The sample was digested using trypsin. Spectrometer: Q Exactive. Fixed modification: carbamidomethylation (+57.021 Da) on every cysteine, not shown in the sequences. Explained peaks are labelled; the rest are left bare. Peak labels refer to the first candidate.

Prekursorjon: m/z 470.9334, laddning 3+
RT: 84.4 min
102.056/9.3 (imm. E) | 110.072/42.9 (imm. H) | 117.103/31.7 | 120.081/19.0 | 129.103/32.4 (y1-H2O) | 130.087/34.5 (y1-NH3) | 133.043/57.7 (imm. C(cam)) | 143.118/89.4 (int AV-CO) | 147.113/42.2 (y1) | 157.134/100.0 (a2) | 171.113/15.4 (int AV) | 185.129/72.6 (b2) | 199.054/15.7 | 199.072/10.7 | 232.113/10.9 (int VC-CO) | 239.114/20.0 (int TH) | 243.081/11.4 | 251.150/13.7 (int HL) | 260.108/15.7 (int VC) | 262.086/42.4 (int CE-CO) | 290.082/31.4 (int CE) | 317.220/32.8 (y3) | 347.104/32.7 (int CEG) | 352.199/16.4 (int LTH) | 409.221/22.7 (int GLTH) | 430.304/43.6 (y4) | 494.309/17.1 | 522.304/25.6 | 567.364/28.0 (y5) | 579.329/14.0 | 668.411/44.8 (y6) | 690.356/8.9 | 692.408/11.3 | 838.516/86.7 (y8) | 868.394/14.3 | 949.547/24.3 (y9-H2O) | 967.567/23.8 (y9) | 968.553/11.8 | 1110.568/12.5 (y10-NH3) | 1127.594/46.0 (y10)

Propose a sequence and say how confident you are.
LAVCEGLTHLGIK (99%)

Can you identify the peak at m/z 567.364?
The ion y5 accounts for m/z 567.364: the last 5 residues (HLGIK), charge 1+.

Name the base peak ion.
The peak at m/z 157.134 comes from a2, that is, the first 2 residues (LA), charge 1+, minus CO.